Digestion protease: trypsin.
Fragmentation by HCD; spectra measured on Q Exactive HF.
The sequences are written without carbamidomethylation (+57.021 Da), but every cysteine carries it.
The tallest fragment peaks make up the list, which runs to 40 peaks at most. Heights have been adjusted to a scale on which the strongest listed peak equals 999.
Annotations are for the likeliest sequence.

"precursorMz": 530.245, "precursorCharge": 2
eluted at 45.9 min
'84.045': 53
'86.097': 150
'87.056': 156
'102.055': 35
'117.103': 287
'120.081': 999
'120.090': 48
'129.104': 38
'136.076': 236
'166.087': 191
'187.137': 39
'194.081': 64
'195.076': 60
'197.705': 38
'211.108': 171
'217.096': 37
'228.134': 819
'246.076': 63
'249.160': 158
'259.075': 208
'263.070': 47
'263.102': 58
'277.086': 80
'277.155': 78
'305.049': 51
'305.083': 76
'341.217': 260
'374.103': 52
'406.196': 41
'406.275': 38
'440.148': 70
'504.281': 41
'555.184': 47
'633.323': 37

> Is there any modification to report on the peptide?
Yes. Modification(s): oxidation on M6.

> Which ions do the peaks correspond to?
84.045 immonium E-H2O, 86.097 immonium L/I, 87.056 immonium N, 102.055 immonium E, 120.081 immonium F, 136.076 immonium Y, 166.087 y1, 211.108 b2-NH3, 228.134 b2, 249.160 int(LY-CO), 259.075 int(EM(ox)-H2O), 263.102 y2-NH3, 277.086 int(EM(ox)), 277.155 int(LY), 341.217 b3, 406.196 int(LYE), 440.148 int(YEM(ox)), 504.281 b4, 633.323 b5

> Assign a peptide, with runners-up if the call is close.
VQLYEM(ox)NF
Chance of being right: 0.99